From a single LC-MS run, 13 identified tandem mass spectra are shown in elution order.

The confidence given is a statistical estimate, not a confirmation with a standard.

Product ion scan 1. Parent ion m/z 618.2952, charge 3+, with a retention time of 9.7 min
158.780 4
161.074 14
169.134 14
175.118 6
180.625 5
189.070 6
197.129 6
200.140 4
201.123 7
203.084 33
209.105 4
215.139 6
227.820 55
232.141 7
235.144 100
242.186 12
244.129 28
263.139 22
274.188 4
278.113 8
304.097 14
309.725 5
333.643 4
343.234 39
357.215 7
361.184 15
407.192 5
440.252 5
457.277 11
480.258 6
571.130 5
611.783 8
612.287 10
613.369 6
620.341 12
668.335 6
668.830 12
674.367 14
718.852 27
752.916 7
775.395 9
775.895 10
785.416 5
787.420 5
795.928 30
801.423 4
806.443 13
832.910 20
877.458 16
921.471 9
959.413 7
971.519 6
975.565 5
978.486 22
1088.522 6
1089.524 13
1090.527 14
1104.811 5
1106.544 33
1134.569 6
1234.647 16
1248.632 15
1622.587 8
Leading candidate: GMDITITTTARTDDEGR
Conf.: very strong, 99%
Modified residues: none | Theoretical neutral mass: 1851.8633 Da | Precursor mass error: +0.3 ppm | Backbone bonds with an ion: 8 of 16 | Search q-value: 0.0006 | Stretches of unproven order: G1-M2, T7-D14
Fragment ions:
161.074 a2
175.118 y1
189.070 b2
232.141 y2
304.097 b3
361.184 y3
611.783 y11^2
612.287 precursor-H2O^3
668.335 y12^2
718.852 y13^2
775.395 y14^2
775.895 y14^2 isotope
832.910 y15^2

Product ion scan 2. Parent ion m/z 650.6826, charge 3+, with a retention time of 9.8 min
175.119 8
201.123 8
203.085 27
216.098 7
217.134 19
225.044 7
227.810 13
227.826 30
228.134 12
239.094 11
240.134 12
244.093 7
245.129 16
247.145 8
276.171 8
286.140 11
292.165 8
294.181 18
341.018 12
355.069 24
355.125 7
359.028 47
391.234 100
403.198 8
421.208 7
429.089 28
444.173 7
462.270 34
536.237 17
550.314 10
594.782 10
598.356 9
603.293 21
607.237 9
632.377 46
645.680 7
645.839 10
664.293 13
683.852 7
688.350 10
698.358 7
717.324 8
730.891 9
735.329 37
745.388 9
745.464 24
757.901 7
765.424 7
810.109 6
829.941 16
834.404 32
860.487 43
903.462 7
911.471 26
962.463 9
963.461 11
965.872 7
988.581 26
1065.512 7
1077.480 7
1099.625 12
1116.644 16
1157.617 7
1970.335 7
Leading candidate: KYEDQAVQKDIGIAPFK
Conf.: very strong, 99%
Modified residues: none | Theoretical neutral mass: 1949.0258 Da | Precursor mass error: +0.1 ppm | Backbone bonds with an ion: 15 of 16 | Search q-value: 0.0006 | Stretches of unproven order: F16-K17
Fragment ions:
216.098 internal DQ-CO
217.134 internal PF-CO
228.134 internal VQ
244.093 internal DQ
245.129 internal PF
276.171 y2-H2O
286.140 internal DIG
292.165 b2
294.181 y2
391.234 y3
403.198 b3-H2O
421.208 b3
444.173 internal EDQA
462.270 y4
536.237 b4
550.314 y10-NH3^2
594.782 b10-NH3^2
603.293 b10^2
632.377 y6
664.293 b5
688.350 b12^2
717.324 b6-H2O
735.329 b6
745.464 y7
765.424 y14^2
829.941 y15^2
834.404 b7
860.487 y8
911.471 y16^2
962.463 b8
963.461 b8 isotope
988.581 y9
1099.625 y10-NH3
1116.644 y10

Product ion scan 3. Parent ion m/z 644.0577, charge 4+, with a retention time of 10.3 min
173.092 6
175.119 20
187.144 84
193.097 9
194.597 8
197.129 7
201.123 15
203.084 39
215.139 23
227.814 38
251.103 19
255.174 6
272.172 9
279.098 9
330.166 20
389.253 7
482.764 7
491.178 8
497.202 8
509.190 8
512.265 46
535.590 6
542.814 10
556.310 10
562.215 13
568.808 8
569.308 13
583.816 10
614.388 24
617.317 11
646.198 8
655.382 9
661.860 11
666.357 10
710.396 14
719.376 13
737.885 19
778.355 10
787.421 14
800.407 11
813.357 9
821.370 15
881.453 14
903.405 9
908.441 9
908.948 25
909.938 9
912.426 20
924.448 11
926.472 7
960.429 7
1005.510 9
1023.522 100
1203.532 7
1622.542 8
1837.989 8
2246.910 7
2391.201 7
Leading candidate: KLEGQVNYSYNDHIMDNYTLR
Conf.: strong, 90%
Modified residues: none | Theoretical neutral mass: 2572.2016 Da | Precursor mass error: +0.0 ppm | Backbone bonds with an ion: 7 of 20 | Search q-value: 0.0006 | Stretches of unproven order: K1-Q5, N7-Y8, S9-I14, M15-D16, N17-Y18, T19-L20
Fragment ions:
175.119 y1
389.253 y3
556.310 b5
655.382 b6
666.357 y5
821.370 y13^2
912.426 y7

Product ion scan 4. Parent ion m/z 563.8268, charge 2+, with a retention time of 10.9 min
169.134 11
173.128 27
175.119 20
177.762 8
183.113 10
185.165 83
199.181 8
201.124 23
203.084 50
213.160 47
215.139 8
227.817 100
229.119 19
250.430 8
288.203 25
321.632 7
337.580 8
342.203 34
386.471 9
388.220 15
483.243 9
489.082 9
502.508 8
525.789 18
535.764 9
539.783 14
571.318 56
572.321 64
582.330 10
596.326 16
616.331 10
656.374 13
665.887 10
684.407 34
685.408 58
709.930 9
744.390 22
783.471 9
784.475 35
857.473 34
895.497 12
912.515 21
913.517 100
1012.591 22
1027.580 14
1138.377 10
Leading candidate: VGILQDISGPK
Conf.: strong, 90%
Modified residues: none | Theoretical neutral mass: 1125.6394 Da | Precursor mass error: -0.3 ppm | Backbone bonds with an ion: 5 of 10 | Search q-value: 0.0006 | Stretches of unproven order: G2-I3, D6-I7, S8-K11
Fragment ions:
388.220 y4
616.331 y6
744.390 y7
857.473 y8
1027.580 y10

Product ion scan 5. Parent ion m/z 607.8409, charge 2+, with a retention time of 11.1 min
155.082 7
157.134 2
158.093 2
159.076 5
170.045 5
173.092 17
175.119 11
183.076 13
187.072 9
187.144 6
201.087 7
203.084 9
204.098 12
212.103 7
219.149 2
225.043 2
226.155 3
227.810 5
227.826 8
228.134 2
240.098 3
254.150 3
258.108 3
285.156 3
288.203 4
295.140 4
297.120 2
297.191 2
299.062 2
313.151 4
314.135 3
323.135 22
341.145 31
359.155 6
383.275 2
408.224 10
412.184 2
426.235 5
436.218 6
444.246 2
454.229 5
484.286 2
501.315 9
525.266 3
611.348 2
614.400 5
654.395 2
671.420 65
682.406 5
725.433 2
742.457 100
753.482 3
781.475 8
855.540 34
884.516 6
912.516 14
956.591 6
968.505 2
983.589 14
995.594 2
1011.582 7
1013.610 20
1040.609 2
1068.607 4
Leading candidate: LLRPAMVMVGQ
Conf.: strong, 90%
Modified residues: none | Theoretical neutral mass: 1213.6675 Da | Precursor mass error: -0.2 ppm | Backbone bonds with an ion: 6 of 10 | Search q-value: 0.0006 | Stretches of unproven order: L1-R3, P4-M6
Fragment ions:
187.072 y2-NH3
204.098 y2
285.156 y3-H2O
383.275 b3
682.406 b6
753.482 a7
781.475 b7
884.516 a8
912.516 b8
983.589 a9
1011.582 b9
1040.609 a10
1068.607 b10

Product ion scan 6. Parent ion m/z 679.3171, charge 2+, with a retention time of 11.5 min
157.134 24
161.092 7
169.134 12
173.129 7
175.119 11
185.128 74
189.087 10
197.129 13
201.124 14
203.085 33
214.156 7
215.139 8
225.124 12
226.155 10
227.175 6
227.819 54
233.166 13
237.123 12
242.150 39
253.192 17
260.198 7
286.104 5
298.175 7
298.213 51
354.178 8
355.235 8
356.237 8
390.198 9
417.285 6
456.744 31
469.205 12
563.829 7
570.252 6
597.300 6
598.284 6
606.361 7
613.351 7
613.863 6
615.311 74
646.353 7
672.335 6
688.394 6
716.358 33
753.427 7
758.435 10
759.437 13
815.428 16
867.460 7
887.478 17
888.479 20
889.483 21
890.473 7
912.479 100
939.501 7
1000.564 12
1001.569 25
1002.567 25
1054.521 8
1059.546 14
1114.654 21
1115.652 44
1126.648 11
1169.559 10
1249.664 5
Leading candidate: STDDGEFAGLAFK
Conf.: strong, 90%
Modified residues: none | Theoretical neutral mass: 1356.6198 Da | Precursor mass error: -0.1 ppm | Backbone bonds with an ion: 5 of 12 | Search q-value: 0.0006 | Organism: Campylobacter jejuni | Stretches of unproven order: S1-T2, G5-E6, A8-K13
Fragment ions:
161.092 a2
189.087 b2
286.104 b3-H2O
606.361 y6
753.427 y7
939.501 y9
1054.521 y10
1169.559 y11

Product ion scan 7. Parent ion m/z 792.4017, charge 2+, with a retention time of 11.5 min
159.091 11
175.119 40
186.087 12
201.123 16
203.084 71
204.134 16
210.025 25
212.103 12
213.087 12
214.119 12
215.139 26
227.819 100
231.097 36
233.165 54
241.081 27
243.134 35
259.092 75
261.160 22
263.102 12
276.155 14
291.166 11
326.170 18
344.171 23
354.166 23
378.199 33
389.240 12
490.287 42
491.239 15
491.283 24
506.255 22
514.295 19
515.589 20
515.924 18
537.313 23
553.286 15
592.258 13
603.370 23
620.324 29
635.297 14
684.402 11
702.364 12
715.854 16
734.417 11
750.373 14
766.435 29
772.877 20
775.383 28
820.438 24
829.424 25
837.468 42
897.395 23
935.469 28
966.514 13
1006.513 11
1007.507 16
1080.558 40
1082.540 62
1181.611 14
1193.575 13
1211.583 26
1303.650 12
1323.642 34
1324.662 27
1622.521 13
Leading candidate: LFDQNEAYLTLEK
Conf.: very strong, 99%
Modified residues: none | Theoretical neutral mass: 1582.7879 Da | Precursor mass error: +0.6 ppm | Backbone bonds with an ion: 9 of 12 | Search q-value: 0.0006 | Stretches of unproven order: L1-F2, D3-Q4, E12-K13
Fragment ions:
233.165 a2
261.160 b2
276.155 y2
378.199 internal YLT
389.240 y3
490.287 y4
491.283 internal YLTL
603.370 y5
766.435 y6
820.438 y7-NH3
837.468 y7
966.514 y8
1080.558 y9
1323.642 y11

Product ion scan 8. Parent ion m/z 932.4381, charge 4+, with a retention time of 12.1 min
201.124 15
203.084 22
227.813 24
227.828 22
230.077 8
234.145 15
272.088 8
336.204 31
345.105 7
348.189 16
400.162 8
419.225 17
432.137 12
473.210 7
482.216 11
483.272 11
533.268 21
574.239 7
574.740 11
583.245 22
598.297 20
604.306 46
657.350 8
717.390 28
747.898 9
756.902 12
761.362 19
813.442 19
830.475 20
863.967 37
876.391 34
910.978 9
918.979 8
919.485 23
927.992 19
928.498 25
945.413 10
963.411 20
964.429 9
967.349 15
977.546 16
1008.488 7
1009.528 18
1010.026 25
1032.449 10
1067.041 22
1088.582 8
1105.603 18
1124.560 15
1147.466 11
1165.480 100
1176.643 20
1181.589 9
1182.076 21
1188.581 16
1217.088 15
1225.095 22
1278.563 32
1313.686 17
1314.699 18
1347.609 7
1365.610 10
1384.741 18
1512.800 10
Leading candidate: VVHFDYDSSDLSNDDYQTLQAHAQFLIANANSK
Conf.: very strong, 99%
Modified residues: none | Theoretical neutral mass: 3725.7234 Da | Precursor mass error: -0.0 ppm | Backbone bonds with an ion: 28 of 32 | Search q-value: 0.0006 | Stretches of unproven order: V1-H3, S9-D10, S32-K33
Fragment ions:
201.124 internal LS
230.077 internal ND
234.145 y2
336.204 b3
345.105 internal NDD
348.189 y3
400.162 internal HFD
419.225 y4
432.137 internal SNDD
473.210 b8-H2O^2
482.216 b8^2
483.272 b4
533.268 y5
574.239 b10-H2O^2
583.245 b10^2
598.297 b5
604.306 y6
657.350 y12^2
717.390 y7
747.898 y14-H2O^2
756.902 y14^2
761.362 b6
813.442 y15^2
830.475 y8
863.967 y16^2
876.391 b7
919.485 y17-NH3^2
927.992 y17^2
928.498 y17^2 isotope
945.413 b8-H2O
977.546 y9
1009.528 y18^2
1010.026 y18^2 isotope
1032.449 b9-H2O
1067.041 y19^2
1088.582 y10-NH3
1105.603 y10
1124.560 y20^2
1147.466 b10-H2O
1165.480 b10
1176.643 y11
1181.589 y21^2
1225.095 y22^2
1278.563 b11
1313.686 y12
1314.699 y12 isotope
1365.610 b12
1384.741 y13
1512.800 y14

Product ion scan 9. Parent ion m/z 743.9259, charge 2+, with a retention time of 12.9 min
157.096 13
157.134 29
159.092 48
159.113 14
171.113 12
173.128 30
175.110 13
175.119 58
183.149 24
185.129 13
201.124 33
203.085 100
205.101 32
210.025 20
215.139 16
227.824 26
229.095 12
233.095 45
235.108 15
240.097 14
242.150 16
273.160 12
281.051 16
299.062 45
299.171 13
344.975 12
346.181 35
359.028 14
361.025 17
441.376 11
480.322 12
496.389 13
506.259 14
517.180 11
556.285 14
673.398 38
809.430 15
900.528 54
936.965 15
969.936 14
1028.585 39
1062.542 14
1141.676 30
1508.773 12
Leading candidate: TMLLQNIAQSIVR
Conf.: very strong, 99%
Modified residues: none | Theoretical neutral mass: 1485.8337 Da | Precursor mass error: +2.4 ppm | Backbone bonds with an ion: 6 of 12 | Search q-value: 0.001 | Stretches of unproven order: T1-M2, N6-I7, A8-V12
Fragment ions:
175.119 y1
205.101 a2
233.095 b2
299.171 internal NIA
346.181 b3
673.398 y6
900.528 y8
1028.585 y9
1141.676 y10

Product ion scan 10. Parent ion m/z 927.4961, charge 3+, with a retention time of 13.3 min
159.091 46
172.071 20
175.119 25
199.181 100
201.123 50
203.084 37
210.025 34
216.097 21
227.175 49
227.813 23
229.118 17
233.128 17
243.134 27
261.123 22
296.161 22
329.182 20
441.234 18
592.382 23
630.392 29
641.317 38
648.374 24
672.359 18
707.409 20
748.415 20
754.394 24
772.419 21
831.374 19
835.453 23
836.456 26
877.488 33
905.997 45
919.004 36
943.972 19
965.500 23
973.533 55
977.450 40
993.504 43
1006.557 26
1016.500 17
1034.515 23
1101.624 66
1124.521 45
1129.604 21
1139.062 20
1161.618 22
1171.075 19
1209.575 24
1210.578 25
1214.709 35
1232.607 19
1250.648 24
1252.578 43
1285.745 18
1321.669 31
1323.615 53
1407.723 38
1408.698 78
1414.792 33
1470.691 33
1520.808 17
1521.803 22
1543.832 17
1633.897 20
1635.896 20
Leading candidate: ILSGAFTAGDTILISAENGELDFGKLK
Conf.: strong, 90%
Modified residues: none | Theoretical neutral mass: 2779.4644 Da | Precursor mass error: +0.8 ppm | Backbone bonds with an ion: 8 of 26 | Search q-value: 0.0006 | Stretches of unproven order: S3-T11, S15-N18, G19-L21, F23-K27
Fragment ions:
199.181 a2
216.097 internal SGA
227.175 b2
329.182 internal LSGA
592.382 y5
707.409 y6
1006.557 y9
1016.500 b11-H2O
1034.515 b11
1232.607 y11-NH3
1407.723 y13
1520.808 y14
1521.803 y14 isotope
1633.897 y15
Probable second peptide in the scan: TPLEEAIKDIDVSGVLR, 2+, precursor 928.01. Ions: y1 175.119, b4 441.234, y6 630.392, b6 641.317, b7 754.394, y9 973.533, y10 1101.624, y11 1214.709, y12 1285.745, y13 1414.792, y14 1543.832

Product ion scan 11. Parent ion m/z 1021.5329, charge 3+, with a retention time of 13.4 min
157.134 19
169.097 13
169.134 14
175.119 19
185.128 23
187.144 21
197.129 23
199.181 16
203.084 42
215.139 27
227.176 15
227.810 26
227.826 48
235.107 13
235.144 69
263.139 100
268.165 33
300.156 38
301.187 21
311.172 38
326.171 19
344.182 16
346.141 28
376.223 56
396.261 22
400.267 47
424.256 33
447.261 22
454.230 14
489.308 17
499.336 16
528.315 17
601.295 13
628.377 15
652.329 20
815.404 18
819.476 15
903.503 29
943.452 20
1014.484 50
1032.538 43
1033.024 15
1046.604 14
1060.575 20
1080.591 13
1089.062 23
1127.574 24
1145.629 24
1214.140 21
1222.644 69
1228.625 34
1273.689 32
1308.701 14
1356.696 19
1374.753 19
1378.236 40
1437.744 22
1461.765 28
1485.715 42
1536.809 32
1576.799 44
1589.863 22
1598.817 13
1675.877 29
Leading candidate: ALDFTAPAVLGNNEIVEDFNLYKNIGPK
Conf.: strong, 90%
Modified residues: none | Theoretical neutral mass: 3061.5761 Da | Precursor mass error: +0.3 ppm | Backbone bonds with an ion: 12 of 27 | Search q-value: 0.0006 | Organism: Campylobacter jejuni | Stretches of unproven order: A1-L2, F4-A6, P7-V9, G11-I15, D18-F19, N20-L21, Y22-K23, N24-I25, G26-K28
Fragment ions:
157.134 a2
185.128 b2
268.165 internal PAV
300.156 b3
301.187 y3
396.261 y4-H2O
528.315 y5
601.295 b6-H2O
819.476 y7
1032.538 y18^2
1046.604 y9
1089.062 y19^2
1214.140 y22-NH3^2
1222.644 y22^2
1308.701 y11
1437.744 y12
1536.809 y13

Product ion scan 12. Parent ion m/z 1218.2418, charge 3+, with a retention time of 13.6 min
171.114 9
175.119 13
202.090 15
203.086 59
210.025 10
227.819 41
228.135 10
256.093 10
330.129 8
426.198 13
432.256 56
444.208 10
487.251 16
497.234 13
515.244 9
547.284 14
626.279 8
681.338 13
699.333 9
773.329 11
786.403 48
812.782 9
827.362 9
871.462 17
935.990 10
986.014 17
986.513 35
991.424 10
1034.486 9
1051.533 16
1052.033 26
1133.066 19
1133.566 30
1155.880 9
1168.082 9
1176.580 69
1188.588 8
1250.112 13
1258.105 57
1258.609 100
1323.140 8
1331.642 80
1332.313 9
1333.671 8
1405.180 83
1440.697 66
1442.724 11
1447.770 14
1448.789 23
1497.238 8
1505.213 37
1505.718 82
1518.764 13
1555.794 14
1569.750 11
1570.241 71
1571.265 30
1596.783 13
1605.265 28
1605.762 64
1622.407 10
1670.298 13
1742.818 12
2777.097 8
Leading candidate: GLGSEAEEAFFYSYMTQGLPIGERETIEDVASR
Conf.: very strong, 99%
Modified residues: none | Theoretical neutral mass: 3651.7039 Da | Precursor mass error: -0.1 ppm | Backbone bonds with an ion: 19 of 32 | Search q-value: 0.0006 | Stretches of unproven order: G1-L2, S4-E5, T16-Q17, G18-L19, P20-I21, G22-E28, V30-S32
Fragment ions:
171.114 b2
175.119 y1
228.135 b3
330.129 internal EAE
426.198 b5-H2O
432.256 y4
444.208 b5
487.251 a6
497.234 b6-H2O
515.244 b6
547.284 y5
626.279 b7-H2O
681.338 y12^2
773.329 b8
786.403 y14^2
871.462 y16^2
986.014 y18^2
986.513 y18^2 isotope
991.424 b10
1051.533 y19^2
1052.033 y19^2 isotope
1133.066 y20^2
1133.566 y20^2 isotope
1168.082 y21-NH3^2
1176.580 y21^2
1258.105 y22^2
1258.609 y22^2 isotope
1323.140 y23-NH3^2
1331.642 y23^2
1405.180 y24^2
1440.697 y25^2
1505.213 y26^2
1505.718 y26^2 isotope
1569.750 y27^2
1605.265 y28^2
1605.762 y28^2 isotope

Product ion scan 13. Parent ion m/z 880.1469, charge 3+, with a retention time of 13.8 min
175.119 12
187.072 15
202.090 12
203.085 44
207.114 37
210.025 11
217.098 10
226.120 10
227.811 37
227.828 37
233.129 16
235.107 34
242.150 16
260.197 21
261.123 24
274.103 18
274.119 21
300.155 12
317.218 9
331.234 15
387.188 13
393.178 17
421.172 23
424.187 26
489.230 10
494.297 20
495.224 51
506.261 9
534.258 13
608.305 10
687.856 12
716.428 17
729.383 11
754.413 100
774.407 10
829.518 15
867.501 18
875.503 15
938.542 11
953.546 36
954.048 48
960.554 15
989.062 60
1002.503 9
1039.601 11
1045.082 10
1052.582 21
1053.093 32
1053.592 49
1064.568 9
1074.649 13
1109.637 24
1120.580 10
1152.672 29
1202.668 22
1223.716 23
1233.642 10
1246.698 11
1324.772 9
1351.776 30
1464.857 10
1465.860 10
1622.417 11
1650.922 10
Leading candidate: FSGELQAGVTLRDLVNAIPYYAIK
Conf.: very strong, 99%
Modified residues: none | Theoretical neutral mass: 2637.4166 Da | Precursor mass error: +0.8 ppm | Backbone bonds with an ion: 14 of 23 | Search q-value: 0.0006 | Stretches of unproven order: F1-S2, G3-E4, G8-V9, T10-D13, L14-V15, P19-Y20, I23-K24
Fragment ions:
187.072 internal GE
207.114 a2
217.098 b2-H2O
233.129 internal PY-CO
235.107 b2
242.150 internal LQ
260.197 y2
261.123 internal PY
274.103 internal SGE
274.119 b3-H2O
300.155 internal GEL
331.234 y3
387.188 internal SGEL
393.178 a4
421.172 b4
424.187 internal PYY
494.297 y4
495.224 internal PYYA
506.261 a5
534.258 b5
608.305 internal PYYAI
687.856 b13^2
754.413 y6
867.501 y7
875.503 y15^2
938.542 y8
953.546 y17^2
954.048 y17^2 isotope
989.062 y18^2
1052.582 y9
1053.093 y19^2
1053.592 y19^2 isotope
1064.568 b20-NH3^2
1109.637 y20^2
1202.668 y22^2

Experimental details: The proteins underwent trypsin digestion. Acquired on Orbitrap Exploris 240.